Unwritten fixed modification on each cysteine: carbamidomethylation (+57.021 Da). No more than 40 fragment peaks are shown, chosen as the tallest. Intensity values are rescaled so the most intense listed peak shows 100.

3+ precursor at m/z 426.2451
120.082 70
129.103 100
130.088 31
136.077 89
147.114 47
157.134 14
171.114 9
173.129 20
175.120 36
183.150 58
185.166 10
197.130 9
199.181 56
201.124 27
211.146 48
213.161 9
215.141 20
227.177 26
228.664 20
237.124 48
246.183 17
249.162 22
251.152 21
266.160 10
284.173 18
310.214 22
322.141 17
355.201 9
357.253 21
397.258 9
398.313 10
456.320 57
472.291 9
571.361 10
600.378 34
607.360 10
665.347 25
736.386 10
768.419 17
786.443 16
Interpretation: LITYGEGSPLVK
Match probability: 99%
Mods: none; Calculated monoisotopic mass: 1275.7075 Da; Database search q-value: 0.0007; Stretches of unproven order: T3-Y4, G5-E6, G7-S8, P9-L10
Peak assignments: y1 (147.11), y2 (246.18), y4 (456.32), y4 2+ (228.66), y6 (600.38), y8 (786.44), b2 (227.18), y1-H2O (129.10), y1-NH3 (130.09), b3-H2O (310.21), a2 (199.18), internal TYG (322.14), internal GSPL (355.20), immonium Y (136.08)

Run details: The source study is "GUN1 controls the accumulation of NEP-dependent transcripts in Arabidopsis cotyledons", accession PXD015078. The material is from Arabidopsis thaliana. Soluble proteins from ground 6 DAS seedlings in HEPES buffer, short SDS-PAGE, in-gel trypsin digestion; nanoLC on a 40 cm C18 column, 60 min gradient, Q Exactive HF DDA (top 30). Sample conditions: strain: Col-0; genotype: wild type; material: seedlings (cotyledons); treatment: lincomycin; time: 6 days after sowing; extract: soluble protein fraction. Digestion protease: trypsin.